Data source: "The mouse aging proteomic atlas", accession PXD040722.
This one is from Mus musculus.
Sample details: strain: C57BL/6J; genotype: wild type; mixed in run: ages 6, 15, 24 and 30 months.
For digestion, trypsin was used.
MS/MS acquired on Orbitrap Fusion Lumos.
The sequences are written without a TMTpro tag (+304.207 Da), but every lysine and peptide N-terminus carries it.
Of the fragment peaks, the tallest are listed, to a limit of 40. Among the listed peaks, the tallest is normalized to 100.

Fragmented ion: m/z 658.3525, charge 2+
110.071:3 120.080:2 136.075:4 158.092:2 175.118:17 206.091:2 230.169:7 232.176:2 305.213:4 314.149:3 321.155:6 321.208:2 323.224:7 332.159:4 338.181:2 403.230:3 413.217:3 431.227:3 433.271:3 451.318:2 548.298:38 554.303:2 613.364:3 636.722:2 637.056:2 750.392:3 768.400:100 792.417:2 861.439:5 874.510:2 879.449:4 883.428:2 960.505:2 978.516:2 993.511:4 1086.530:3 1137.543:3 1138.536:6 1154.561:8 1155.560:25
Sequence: QDPFSVYR
Reliability: confident, 99%
Close rivals: -
Chemical formula: C54[13C]7H91N13[15N]2O17
Monoisotopic mass: 1314.6893 Da
Precursor error: +0.9 ppm
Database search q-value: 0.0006
Organism: Mus musculus
Labelled peaks: 768.400 y_6; 548.298 b_2; 175.118 y_1; 321.155 y_2-NH3; 861.439 b_5-H2O; 332.159 internal PFS; 305.213 cleaved tag; 879.449 b_5; 136.075 immonium Y; 750.392 y_6-H2O; 433.271 b_1; 314.149 internal PFS-H2O; 431.227 internal PFSV; 978.516 b_6; 158.092 y_1-NH3; 792.417 b_4; 960.505 b_6-H2O; 120.080 immonium F; 338.181 y_2; 883.428 y_7